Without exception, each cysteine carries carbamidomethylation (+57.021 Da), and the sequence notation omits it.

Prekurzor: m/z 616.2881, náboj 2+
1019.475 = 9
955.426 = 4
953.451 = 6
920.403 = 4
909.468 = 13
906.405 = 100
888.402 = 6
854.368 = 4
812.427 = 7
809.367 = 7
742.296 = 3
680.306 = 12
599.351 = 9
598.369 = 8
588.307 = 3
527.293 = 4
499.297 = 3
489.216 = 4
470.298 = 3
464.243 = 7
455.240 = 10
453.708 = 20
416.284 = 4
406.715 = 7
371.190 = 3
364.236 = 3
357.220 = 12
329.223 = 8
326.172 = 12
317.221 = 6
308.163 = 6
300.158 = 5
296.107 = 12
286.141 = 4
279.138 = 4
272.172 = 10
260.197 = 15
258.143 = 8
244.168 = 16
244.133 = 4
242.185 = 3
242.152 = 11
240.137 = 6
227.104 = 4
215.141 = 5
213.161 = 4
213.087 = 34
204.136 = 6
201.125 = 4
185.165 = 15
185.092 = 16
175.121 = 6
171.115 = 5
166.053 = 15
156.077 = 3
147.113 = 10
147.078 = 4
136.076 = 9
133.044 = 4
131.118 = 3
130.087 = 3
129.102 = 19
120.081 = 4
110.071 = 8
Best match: DPLPESESTEK
Match confidence: secure
Precursor error: +0.1 ppm | Bonds covered: 5 of 10 | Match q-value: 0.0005 | Source protein: Amine oxidase (aoc2, A0A8M1N4I9) | Protein positions: 601-611 | Cleavage: one end was not made by the enzyme | Residues the ladder does not order: D1-P2, P4-E5, S6-E7, S8-E10
Peak annotations:
* 906.405 = y_8
* 213.087 = b_2
* 453.708 = y_8++
* 129.102 = y_1-H2O
* 185.092 = a_2
* 326.172 = b_3
* 680.306 = y_6
* 147.113 = y_1
* 1019.475 = y_9
* 258.143 = y_2-H2O
* 464.243 = y_4
* 888.402 = y_8-H2O
* 308.163 = b_3-H2O
* 227.104 = internal PE
* 130.087 = y_1-NH3

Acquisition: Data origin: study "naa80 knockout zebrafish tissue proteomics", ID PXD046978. The analysed material came from Danio rerio. Sample details: material: gut; genotype: wild type. Digestion was done with trypsin. Run on Orbitrap Exploris 480, fragmented with HCD.